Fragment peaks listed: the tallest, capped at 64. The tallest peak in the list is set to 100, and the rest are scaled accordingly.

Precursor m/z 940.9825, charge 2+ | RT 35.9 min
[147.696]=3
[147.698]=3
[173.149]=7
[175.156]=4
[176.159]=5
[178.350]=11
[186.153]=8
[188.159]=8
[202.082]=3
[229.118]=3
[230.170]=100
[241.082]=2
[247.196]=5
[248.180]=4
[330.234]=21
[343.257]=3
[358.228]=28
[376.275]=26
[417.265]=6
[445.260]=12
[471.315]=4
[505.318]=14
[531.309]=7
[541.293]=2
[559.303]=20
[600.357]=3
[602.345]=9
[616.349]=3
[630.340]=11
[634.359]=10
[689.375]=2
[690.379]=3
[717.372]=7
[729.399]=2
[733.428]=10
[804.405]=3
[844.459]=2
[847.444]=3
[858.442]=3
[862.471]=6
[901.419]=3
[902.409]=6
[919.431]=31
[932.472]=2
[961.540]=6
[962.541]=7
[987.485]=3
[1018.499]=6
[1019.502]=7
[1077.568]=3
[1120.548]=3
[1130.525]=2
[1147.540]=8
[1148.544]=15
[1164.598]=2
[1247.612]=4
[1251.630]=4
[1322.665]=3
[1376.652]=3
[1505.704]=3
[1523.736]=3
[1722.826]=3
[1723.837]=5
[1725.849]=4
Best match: (tmt)-QSNASSDVEVEEK(tmt) via the M+1 peak, 0.90
Theoretical neutral mass: 1878.9576 Da; Intensity explained: 77%; Bonds covered: 12 of 12; Stretches of unproven order: none
Ions assigned: 230.170: intact tag | 919.431: b7 | 358.228: b1 | 376.275: y1 | 330.234: a1 | 559.303: b3 | 1148.544: b9 isotope | 505.318: y2 | 445.260: b2 | 630.340: b4 | 634.359: y3 | 733.428: y4 | 602.345: a4 | 1147.540: b9 | 962.541: y6 isotope | 531.309: a3 | 717.372: b5 | 1019.502: b8 isotope | 862.471: y5 | 1018.499: b8 | 961.540: y6 | 417.265: a2 | 902.409: b7-NH3 | 229.118: internal VE | 901.419: b7-H2O | 804.405: b6 | 1505.704: y12-NH3 | 616.349: y3-H2O | 202.082: internal SN | 690.379: a5 isotope | 689.375: a5 | 1130.525: b9-NH3 | 844.459: y5-H2O | 541.293: b3-H2O

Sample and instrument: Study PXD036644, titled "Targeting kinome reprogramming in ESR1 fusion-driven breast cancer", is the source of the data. Species in the dataset: Homo sapiens and Mus musculus. Sample details: material: patient-derived xenograft tumor; clinical group: ER-positive breast cancer; fraction: 05. The digesting enzyme was trypsin. The peptide ions were fragmented by HCD; the mass spectrometer was LTQ Orbitrap.